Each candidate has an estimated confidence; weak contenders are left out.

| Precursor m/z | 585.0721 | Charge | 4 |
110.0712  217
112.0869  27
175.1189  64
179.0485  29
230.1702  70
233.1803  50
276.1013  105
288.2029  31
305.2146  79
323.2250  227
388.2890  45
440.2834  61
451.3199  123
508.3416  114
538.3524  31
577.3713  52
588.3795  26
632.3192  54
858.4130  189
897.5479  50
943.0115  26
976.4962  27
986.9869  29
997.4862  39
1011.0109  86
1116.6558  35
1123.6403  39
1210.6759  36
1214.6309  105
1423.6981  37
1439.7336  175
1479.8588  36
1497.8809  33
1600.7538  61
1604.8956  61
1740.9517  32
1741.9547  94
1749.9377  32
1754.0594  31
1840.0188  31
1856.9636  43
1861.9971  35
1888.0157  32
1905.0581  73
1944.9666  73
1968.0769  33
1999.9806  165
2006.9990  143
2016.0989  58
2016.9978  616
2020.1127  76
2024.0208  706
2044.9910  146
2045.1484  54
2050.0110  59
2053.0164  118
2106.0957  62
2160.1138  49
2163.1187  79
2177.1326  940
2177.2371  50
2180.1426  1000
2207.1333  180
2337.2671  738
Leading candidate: [+304.2071]-K[+304.2071]C[+57.0215]PESLRPETVRPC[+57.0215]
Probability: 90%
Alternative assignments: none in contention
Modifications: a TMTpro tag on the N-terminus, a TMTpro tag on K1, carbamidomethylation on C2 and carbamidomethylation on C14
Precursor error: +0.1 ppm
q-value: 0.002
From protein: Thrombospondin type-1 domain-containing protein 7A (Thsd7a, F1MA97)
Residues: 740-753
Organism: Rattus norvegicus
Termini: one end was not made by the enzyme
Ions assigned: y1 at 179.05 | y2 at 276.10 | y5 at 632.32 | y7 at 858.41 | y10 at 1214.63 | y13 at 1600.75 | b2 at 897.55 | b4 at 1123.64 | b5 at 1210.68 | b7 at 1479.86 | y8-NH3 at 997.49 | y12-NH3 at 1423.70 | b12-NH3 at 2045.15 | precursor at 2337.27 | R-NH3 immonium at 112.09 | tag ion at 305.21

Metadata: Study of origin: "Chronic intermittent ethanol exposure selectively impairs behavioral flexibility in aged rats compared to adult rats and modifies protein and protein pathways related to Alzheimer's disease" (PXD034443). Sample source (organism): Rattus norvegicus. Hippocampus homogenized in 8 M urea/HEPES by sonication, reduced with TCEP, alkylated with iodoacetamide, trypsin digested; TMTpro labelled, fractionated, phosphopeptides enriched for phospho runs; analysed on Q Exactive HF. Sample conditions: material: hippocampus; time: aged (70 weeks old at start); tmt mix: ethanol gavage and water gavage rats; fraction: 8. Protease for the digest: trypsin. Data acquired on Q Exactive HF.